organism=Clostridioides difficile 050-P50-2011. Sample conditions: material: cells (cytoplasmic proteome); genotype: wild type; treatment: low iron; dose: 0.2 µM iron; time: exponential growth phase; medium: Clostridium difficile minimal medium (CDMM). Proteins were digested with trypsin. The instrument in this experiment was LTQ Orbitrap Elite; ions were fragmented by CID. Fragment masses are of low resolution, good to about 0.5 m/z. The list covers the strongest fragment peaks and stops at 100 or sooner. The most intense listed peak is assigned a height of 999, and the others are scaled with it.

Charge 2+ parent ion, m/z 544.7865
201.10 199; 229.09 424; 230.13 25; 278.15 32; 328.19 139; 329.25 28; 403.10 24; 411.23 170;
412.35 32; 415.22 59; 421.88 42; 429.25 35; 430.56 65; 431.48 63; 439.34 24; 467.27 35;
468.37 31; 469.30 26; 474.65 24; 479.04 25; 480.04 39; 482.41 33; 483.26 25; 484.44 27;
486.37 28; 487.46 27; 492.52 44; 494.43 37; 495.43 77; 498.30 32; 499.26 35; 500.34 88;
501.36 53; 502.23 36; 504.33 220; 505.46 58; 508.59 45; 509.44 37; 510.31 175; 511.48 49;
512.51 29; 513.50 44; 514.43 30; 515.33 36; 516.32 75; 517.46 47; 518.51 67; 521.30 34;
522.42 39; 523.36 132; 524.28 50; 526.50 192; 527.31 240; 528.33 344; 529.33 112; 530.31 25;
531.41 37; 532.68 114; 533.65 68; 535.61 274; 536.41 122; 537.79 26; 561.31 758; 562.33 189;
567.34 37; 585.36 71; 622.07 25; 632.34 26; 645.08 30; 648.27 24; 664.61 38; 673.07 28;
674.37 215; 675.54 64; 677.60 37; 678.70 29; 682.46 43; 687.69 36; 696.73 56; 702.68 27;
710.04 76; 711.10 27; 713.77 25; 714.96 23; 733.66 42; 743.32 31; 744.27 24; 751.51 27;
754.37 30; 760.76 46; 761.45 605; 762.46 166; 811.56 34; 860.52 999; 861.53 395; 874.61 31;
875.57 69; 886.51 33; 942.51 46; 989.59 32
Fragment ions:
y8	860.52
y5	561.31
y7	761.45
b2	229.09
y8 isotope	861.53
b5	528.33
precursor-H2O 2+	535.61
y4	504.33
y6	674.37
a2	201.10
y5 isotope	562.33
b5-H2O	510.31
y7 isotope	762.46
b3	328.19
b5 isotope	529.33
a5	500.34
b6	585.36
y6 isotope	675.54
b4	415.22
y4 isotope	505.46
b5-H2O isotope	511.48
b9	942.51
b7	682.46
b6-H2O	567.34
y2	278.15
y9	989.59
Peptide call: VEVSLGPEMK
Estimated probability: 0.99
PTMs: none | Chemical formula: C47H81N11O16S | Monoisotopic mass: 1087.5583 Da | Error: +0.1 ppm | Share of listed intensity explained: 62% | Cleavages seen: 9 of 9 | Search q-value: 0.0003 | Order taken from the database: none